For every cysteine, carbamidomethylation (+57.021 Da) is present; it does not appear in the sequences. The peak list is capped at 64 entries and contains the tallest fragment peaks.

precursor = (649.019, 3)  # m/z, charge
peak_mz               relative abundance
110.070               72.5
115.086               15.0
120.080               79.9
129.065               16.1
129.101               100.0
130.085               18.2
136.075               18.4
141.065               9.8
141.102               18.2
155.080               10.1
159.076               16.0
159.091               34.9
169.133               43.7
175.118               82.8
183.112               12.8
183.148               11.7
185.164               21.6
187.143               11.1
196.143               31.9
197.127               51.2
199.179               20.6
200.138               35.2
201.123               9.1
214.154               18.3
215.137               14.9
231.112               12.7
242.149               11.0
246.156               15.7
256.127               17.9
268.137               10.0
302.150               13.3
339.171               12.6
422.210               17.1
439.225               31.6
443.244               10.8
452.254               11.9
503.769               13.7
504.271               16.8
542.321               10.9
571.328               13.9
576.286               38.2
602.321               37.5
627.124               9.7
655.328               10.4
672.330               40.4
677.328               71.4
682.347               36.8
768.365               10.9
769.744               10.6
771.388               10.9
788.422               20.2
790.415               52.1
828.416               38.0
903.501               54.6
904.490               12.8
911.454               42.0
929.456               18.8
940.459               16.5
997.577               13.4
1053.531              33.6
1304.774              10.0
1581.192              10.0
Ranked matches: {"VRETGEVGTLLITHYTR": "confident"}
Molecular formula: C85H141N25O27 | Monoisotopic mass: 1944.0429 Da | Bond coverage: 10 of 16 | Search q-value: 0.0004 | Protein: ABC transporter ATP-binding subunit (SCO1922, Q9XAD4) | Position in protein: 193-209 | Order not fixed by the main ion series: V1-E6, Y15-T16
Fragment matches: 175.118 = y1+ | 439.225 = y3+ | 576.286 = y4+ | 677.328 = y5+ | 339.171 = y5++ | 790.415 = y6+ | 903.501 = y7+ | 452.254 = y7++ | 672.330 = b6+ | 771.388 = b7+ | 828.416 = b8+ | 929.456 = b9+ | 443.244 = y7-H2O++ | 120.080 = b2-NH3++ | 911.454 = b9-H2O+ | 141.065 = int TG-H2O | 159.076 = int TG | 187.143 = int TL-CO | 197.127 = int TL-H2O | 215.137 = int TL | 110.070 = immonium H | 136.075 = immonium Y

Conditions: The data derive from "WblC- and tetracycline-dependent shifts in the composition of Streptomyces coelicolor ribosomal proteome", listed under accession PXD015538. The sample was taken from Streptomyces coelicolor A3(2). The study tests whether the antibiotic-responsive transcription factor WblC (WhiB7) changes the protein composition of ribosomes during tetracycline stress in Streptomyces coelicolor. 70S ribosome fractions from untreated wild type, tetracycline-treated wild type and tetracycline-treated ΔwblC cells were compared by label-free quantitative proteomics. Sample details: strain: A3(2); material: 70S ribosome fraction; genotype: wblC deletion mutant; treatment: tetracycline; dose: 0.25 µg/ml; time: 2 h. The sample was digested using trypsin. Instrument = Q Exactive; fragmentation = HCD.